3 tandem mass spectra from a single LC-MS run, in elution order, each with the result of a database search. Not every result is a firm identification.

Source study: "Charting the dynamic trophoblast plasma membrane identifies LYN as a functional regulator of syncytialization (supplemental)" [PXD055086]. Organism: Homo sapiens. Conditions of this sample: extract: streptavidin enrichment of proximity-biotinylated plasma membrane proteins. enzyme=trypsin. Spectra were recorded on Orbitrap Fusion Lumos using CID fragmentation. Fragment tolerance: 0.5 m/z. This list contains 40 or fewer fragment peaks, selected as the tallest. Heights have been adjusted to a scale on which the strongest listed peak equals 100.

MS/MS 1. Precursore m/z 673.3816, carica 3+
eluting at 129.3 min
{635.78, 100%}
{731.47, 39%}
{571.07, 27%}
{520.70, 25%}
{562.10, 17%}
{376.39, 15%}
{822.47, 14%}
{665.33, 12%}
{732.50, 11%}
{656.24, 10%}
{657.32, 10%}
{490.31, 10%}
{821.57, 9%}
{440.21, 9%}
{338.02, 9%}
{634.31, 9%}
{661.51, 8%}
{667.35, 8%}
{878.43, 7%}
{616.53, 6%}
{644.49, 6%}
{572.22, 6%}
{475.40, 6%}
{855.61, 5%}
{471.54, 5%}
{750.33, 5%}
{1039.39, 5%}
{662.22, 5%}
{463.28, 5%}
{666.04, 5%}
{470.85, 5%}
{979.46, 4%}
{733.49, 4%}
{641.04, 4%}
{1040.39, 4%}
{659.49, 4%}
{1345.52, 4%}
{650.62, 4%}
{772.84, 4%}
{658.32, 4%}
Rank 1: [TMT6plex]-ASVPNELVTFGPNSK[TMT6plex], 90%
What each peak is: 338.02 = y4^2; 376.39 = y1; 440.21 = y6^2; 463.28 = y2; 470.85 = b7^2; 490.31 = y7^2; 520.70 = b8^2; 562.10 = b9-18^2; 571.07 = b9^2; 635.78 = b10-18^2; 644.49 = b10^2; 731.47 = y5; 732.50 = y5 M+1; 878.43 = y6; 979.46 = y7

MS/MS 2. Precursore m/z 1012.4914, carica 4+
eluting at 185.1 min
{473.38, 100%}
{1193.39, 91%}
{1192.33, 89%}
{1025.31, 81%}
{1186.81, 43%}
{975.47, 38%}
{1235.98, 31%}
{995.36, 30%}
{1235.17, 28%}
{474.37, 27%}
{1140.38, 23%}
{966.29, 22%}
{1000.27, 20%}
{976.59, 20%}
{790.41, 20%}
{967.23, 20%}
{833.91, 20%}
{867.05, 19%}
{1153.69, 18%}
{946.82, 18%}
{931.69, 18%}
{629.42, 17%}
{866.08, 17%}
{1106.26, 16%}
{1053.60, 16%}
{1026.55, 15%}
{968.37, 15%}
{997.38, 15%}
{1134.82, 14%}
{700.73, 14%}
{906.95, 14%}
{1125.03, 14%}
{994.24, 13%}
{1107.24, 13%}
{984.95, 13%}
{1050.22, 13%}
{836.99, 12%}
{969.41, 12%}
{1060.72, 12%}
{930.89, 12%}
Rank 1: [TMT6plex]-QASSIYDDSYLGYSVAVGEFSGDDTEDFVAGVPK[TMT6plex], 90%
What each peak is: 473.38 = y2; 474.37 = y2 M+1; 629.42 = y4; 700.73 = y5; 906.95 = y15^2; 946.82 = y7; 975.47 = b16^2; 1000.27 = y17^2; 1025.31 = b17^2; 1053.60 = b18^2; 1134.82 = y20^2; 1235.17 = b21^2

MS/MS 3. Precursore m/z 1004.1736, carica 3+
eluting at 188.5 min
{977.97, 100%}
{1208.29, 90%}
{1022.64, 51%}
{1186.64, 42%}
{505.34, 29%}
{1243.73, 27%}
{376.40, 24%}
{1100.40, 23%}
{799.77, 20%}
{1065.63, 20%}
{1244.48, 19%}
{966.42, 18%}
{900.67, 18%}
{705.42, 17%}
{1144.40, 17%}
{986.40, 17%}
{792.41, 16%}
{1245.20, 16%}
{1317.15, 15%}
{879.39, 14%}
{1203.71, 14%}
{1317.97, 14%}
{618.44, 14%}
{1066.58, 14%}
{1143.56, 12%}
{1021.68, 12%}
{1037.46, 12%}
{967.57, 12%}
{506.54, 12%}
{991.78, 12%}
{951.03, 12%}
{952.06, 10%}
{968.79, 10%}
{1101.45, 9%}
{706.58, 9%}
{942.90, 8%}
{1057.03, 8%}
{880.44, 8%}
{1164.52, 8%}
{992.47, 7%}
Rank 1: [Acetyl]-M[Oxidation]ELRC[Carbamidomethyl]GGLLFSSRFDSGNLAHVEK[TMT6plex], 55%
What each peak is: 376.40 = y1; 505.34 = y2; 618.44 = b10^2; 705.42 = b12^2; 879.39 = b23^3 or y14-18^2; 986.40 = b17^2; 1021.68 = y7-18; 1022.64 = y7-17; 1100.40 = b19^2